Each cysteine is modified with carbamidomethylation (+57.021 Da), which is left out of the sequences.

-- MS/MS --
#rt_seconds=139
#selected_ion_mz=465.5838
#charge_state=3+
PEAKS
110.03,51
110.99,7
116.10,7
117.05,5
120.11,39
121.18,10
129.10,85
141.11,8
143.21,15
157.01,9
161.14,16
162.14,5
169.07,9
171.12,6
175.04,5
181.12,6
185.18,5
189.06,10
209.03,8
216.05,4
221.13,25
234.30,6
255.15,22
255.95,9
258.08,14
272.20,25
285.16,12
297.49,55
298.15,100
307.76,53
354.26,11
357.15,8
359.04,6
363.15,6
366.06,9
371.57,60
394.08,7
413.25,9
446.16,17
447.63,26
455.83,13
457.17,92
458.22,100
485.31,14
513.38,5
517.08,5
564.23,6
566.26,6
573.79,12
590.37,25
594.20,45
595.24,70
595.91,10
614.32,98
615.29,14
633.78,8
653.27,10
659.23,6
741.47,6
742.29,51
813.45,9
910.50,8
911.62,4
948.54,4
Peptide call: KSPGDPAKPASSPR
ID confidence: 0.99
Competing matches: none found
PTMs: none
Calculated mass: 1393.7314 Da
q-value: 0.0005
Ions assigned:
614.32  y6
371.57  y7²⁺
307.76  y6²⁺
742.29  y7
590.37  y12²⁺
272.20  y2
255.15  y2-NH3
446.16  y4
615.29  y6 isotope
485.31  b5
455.83  y9²⁺
285.16  a3
653.27  b7
813.45  y8
157.01  y1-H2O or b3²⁺
633.78  y13²⁺
910.50  y9
394.08  y12³⁺
359.04  y3
564.23  b6-H2O
175.04  y1
513.38  y10²⁺
517.08  y5
216.05  b2
911.62  y9 isotope

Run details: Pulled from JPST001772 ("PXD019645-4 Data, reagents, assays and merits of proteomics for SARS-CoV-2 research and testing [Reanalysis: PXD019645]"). Proteolysis: trypsin. Acquisition was done on Orbitrap Fusion Lumos. Fragment m/z values are accurate only to about 0.5.